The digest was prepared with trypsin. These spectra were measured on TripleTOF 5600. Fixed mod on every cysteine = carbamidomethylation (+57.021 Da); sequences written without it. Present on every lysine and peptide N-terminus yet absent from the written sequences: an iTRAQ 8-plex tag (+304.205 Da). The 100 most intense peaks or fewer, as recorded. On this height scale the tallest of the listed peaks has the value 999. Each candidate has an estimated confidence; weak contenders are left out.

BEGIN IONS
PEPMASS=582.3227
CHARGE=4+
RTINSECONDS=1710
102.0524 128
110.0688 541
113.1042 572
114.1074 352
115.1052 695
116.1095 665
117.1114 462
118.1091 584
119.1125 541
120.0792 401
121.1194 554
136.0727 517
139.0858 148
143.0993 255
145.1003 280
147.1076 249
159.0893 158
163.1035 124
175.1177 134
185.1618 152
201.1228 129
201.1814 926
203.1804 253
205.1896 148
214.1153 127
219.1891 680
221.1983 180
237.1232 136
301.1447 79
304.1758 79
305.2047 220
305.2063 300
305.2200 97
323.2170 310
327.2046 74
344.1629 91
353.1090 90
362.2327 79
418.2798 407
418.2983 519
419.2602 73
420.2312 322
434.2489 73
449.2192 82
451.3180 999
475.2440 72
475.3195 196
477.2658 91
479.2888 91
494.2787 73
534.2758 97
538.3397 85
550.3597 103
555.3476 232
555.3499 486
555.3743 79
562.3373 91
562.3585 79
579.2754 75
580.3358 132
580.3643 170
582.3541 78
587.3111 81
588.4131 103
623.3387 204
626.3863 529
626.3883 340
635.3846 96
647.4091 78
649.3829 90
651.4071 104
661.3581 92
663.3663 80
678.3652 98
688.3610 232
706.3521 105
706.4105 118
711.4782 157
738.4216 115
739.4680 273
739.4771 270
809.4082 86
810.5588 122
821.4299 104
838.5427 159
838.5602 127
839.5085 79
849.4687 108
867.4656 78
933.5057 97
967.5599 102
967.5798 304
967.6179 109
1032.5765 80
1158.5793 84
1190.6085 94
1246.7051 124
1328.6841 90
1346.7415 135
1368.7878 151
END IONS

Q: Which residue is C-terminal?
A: Lysine, symbol K.

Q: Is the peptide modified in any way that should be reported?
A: The answer is no.

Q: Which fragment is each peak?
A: 451.3180 -> y1; 580.3643 -> y2; 651.4071 -> y3; 738.4216 -> y4; 867.4656 -> y5; 418.2983 -> b1; 555.3499 -> b2; 626.3883 -> b3; 739.4771 -> b4; 838.5427 -> b5; 967.5798 -> b6; 623.3387 -> b8++; 1346.7415 -> b9; 562.3585 -> y2-H2O; 849.4687 -> y5-H2O; 711.4782 -> a4; 110.0688 -> Imm-H; 136.0727 -> Imm-Y; 113.1042 -> tag reporter; 114.1074 -> tag reporter; 115.1052 -> tag reporter; 116.1095 -> tag reporter; 117.1114 -> tag reporter; 118.1091 -> tag reporter; 119.1125 -> tag reporter; 121.1194 -> tag reporter

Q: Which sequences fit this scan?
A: LHALVEYDTIESAEK (very strong)

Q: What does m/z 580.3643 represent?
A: m/z 580.3643 is due to y2, that is, the last 2 residues (EK), charge 1+.

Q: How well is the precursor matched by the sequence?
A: Error -2.6 ppm vs. calculated m/z 582.3242.